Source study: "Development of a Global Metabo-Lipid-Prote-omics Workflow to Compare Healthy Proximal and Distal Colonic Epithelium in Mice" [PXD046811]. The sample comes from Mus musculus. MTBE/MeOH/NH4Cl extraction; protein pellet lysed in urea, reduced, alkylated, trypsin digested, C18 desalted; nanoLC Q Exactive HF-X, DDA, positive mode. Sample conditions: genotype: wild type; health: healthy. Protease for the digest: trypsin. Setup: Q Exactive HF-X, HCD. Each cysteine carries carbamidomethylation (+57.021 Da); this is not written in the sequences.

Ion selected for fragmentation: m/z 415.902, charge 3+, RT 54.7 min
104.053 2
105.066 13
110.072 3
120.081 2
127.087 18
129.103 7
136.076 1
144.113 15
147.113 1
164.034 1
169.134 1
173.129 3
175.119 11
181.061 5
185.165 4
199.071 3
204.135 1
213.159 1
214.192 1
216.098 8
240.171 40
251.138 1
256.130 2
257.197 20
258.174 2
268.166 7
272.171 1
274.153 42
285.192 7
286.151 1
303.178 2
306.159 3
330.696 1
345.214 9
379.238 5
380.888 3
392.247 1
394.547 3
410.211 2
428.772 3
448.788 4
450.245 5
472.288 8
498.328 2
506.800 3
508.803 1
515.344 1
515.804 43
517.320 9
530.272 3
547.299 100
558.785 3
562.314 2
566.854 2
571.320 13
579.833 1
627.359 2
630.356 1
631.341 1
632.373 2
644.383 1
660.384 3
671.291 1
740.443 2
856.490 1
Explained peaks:
* 175.119 = y1
* 515.344 = y4
* 258.174 = y4++
* 644.383 = y5
* 379.238 = y6++
* 428.772 = y7++
* 472.288 = y8++
* 515.804 = y9++
* 579.833 = y10++
* 216.098 = b2
* 627.359 = y5-NH3
* 740.443 = y6-NH3
* 506.800 = y9-H2O++
* 571.320 = y10-NH3++
* 199.071 = b2-NH3
Proposed peptides:
* SQSSVLEAIRR, probability 0.99
Chemical formula: C51H92N18O18
Cleavages seen: 8 of 10
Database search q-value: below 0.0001
Order not shown by the fragments: A8-R10